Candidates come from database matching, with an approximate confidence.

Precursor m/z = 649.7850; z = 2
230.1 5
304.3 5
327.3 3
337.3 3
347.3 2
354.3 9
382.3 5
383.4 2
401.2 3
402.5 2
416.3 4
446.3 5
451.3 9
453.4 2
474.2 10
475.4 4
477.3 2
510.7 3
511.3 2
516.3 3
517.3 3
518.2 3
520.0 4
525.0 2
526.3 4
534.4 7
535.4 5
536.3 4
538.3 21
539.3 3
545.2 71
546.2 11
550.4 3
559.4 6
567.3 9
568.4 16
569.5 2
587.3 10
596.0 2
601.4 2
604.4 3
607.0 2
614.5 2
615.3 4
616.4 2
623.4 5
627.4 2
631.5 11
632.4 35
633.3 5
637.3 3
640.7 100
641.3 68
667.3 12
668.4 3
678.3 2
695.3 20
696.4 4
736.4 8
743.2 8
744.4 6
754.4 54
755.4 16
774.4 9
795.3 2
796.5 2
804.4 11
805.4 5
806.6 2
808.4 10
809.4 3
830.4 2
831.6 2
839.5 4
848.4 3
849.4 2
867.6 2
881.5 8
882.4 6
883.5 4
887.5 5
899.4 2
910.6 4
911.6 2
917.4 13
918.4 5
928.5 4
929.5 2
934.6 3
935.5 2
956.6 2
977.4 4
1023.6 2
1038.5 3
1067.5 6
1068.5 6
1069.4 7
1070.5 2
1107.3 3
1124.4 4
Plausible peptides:
- [Gln->pyro-Glu]-QVGNYSESFER - 0.99
Mods: cyclisation to pyroglutamate on the N-terminus
Elemental formula: C56H79N15O21
Matched intensity: 51%
Cleavages seen: 6 of 10
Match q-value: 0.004
Measured neutral mass: 1297.555 Da
Residues whose order the peaks leave open: Q1-N4, E10-R11
Peak assignments: 304.3 = y2, 354.3 = a4, 382.3 = b4, 451.3 = y3, 538.3 = y4, 539.3 = y4 iso1, 545.2 = b5, 546.2 = b5 iso1, 615.3 = b6-NH3, 632.4 = b6, 633.3 = b6 iso1, 640.7 = prec-H2O 2+, 667.3 = y5, 668.4 = y5 iso1, 736.4 = y6-H2O, 743.2 = b7-H2O, 754.4 = y6, 755.4 = y6 iso1, 830.4 = b8-H2O, 848.4 = b8, 849.4 = b8 iso1, 899.4 = y7-H2O, 917.4 = y7, 918.4 = y7 iso1, 977.4 = b9-H2O

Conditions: Species listed for the study: Bathymodiolus thermophilus and Bathymodiolus azoricus. Conditions of this sample: material: gill tissue. Proteins were digested with trypsin. The fragment scans are low resolution (about ±0.5 m/z).